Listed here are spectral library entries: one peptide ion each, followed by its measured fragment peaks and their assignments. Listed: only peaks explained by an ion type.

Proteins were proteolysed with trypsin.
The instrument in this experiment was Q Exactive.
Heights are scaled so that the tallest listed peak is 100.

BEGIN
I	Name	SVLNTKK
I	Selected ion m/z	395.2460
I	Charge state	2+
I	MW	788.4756
m/z, relative abundance [%], assignment
129.102, 29, y1-H2O
130.087, 3, y1-NH3
147.113, 7, y1
159.113, 100, a2
187.108, 8, b2
212.139, 3, internal-TK-H2O
216.097, 2, internal-NT
228.135, 7, internal-LN
230.150, 15, internal-TK
257.196, 2, y2-H2O
275.207, 8, y2
376.255, 8, y3
473.274, 4, y4-NH3
490.296, 7, y4
603.382, 23, y5
END
Probability: 0.99

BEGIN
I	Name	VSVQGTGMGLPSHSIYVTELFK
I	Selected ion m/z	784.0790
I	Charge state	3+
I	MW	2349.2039
m/z, relative abundance [%], assignment
101.070, 29, imm Q
102.056, 9, imm E
104.053, 10, imm M
110.072, 29, imm H
120.081, 37, imm F
129.103, 47, y1-H2O
130.087, 21, y1-NH3
136.076, 28, imm Y
147.113, 41, y1
159.113, 66, a2
169.097, 20, b2-H2O
187.108, 59, b2
201.124, 8, internal-SI
215.139, 16, internal-EL-CO
225.099, 11, internal-SH
228.135, 25, internal-VQ
231.098, 18, internal-TE
243.134, 9, internal-EL
246.090, 12, internal-GMG
268.167, 27, b3-H2O
276.170, 8, y2-H2O
294.183, 41, y2
315.167, 10, internal-SVQ
344.183, 14, internal-TEL
407.265, 20, y3
522.270, 8, internal-PSHSI
637.359, 16, y5
685.332, 15, internal-PSHSIY
736.430, 12, y6
899.487, 24, y7
1012.570, 11, y8
1099.604, 26, y9
1323.680, 10, y11
1402.724, 19, y12-H2O
1420.759, 100, y12
END
Probability: 0.99

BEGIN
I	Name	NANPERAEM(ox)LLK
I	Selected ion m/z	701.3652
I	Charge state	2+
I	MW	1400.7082
m/z, relative abundance [%], assignment
129.103, 100, y1-H2O
130.087, 67, y1-NH3
147.113, 99, y1
158.093, 63, a2
169.061, 10, b2-NH3
186.088, 73, b2
260.197, 31, y2
300.132, 17, b3
882.413, 11, b8
965.451, 18, b9-CH4SO
1038.597, 27, y9-CH4SO
1078.529, 14, b10-CH4SO
1114.526, 20, a10
1142.525, 15, b10
END
Probability: 0.99

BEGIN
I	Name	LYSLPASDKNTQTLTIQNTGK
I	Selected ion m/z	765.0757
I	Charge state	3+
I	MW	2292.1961
m/z, relative abundance [%], assignment
101.071, 3, imm Q
129.103, 36, y1-H2O
130.087, 6, y1-NH3
136.076, 100, imm Y
141.102, 12, internal-PA-CO
147.113, 10, y1
169.098, 15, internal-PA
173.129, 14, internal-SL-CO
187.145, 9, internal-TL-CO
201.124, 4, internal-SL
204.135, 16, y2
215.140, 6, internal-TL
216.099, 4, internal-NT
233.093, 4, internal-YS-H2O
238.119, 2, internal-PAS-H2O
242.150, 4, internal-IQ
243.111, 3, internal-QN
249.160, 87, a2
251.104, 14, internal-YS
256.130, 6, internal-PAS
277.155, 60, b2
305.183, 19, y3
346.177, 71, b3-H2O
364.187, 42, b3
371.156, 17, internal-PASD
402.201, 4, y4-NH3
419.227, 24, y4
445.203, 3, internal-SDKN
499.251, 12, internal-PASDK
529.275, 6, y5-H2O
530.260, 19, y5-NH3
547.287, 21, y5
613.292, 3, internal-PASDKN
660.367, 13, y6
744.388, 2, y7-NH3
761.417, 23, y7
874.498, 15, y8
899.970, 5, y17-H2O^2
975.555, 9, y9
1799.919, 10, y17-NH3
1816.937, 39, y17
END
Probability: 0.99

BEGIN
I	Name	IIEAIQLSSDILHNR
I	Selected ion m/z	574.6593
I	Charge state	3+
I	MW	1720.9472
m/z, relative abundance [%], assignment
101.070, 25, imm Q
102.056, 35, imm E
110.072, 14, imm H
175.120, 37, y1
199.181, 100, a2
227.176, 29, b2
289.163, 11, y2
313.187, 11, internal-AIQ
409.195, 9, y3-NH3
426.222, 29, y3
539.306, 31, y4
652.391, 38, y5
854.451, 24, y7
941.483, 89, y8
1054.567, 45, y9
1165.609, 29, y10-NH3
1182.630, 21, y10
END
Probability: 0.99